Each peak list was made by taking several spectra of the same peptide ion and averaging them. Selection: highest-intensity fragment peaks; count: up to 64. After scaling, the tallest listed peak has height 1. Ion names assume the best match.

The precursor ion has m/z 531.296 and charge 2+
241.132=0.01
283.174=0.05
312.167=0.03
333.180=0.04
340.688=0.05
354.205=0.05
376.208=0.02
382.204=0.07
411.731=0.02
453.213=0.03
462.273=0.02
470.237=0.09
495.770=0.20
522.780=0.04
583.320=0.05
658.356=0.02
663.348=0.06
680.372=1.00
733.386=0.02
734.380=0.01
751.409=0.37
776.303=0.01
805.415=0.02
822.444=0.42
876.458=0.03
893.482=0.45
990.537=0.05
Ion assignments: 333.180 (y3+ +ASR) | 470.237 (y4+ +H) | 583.320 (y5+ +L) | 680.372 (y6+ +P) | 340.688 (y6++) | 751.409 (y7+ +A) | 376.208 (y7++) | 822.444 (y8+ +A) | 411.731 (y8++) | 893.482 (y9+ +A) | 990.537 (y10+ +P) | 495.770 (y10++) | 382.204 (b5+) | 453.213 (y4-NH3+) | 663.348 (y6-NH3+) | 734.380 (y7-NH3+) | 805.415 (y8-NH3+) | 876.458 (y9-NH3+) | 354.205 (a5+) | 522.780 (precursor-NH3++)
First choice: APAAAPLHASR 0.99
Elemental formula: C46H76N16O13 | Theoretical neutral mass: 1060.5778 Da

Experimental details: Sample organism: Zea mays. MS/MS fragmentation: CID.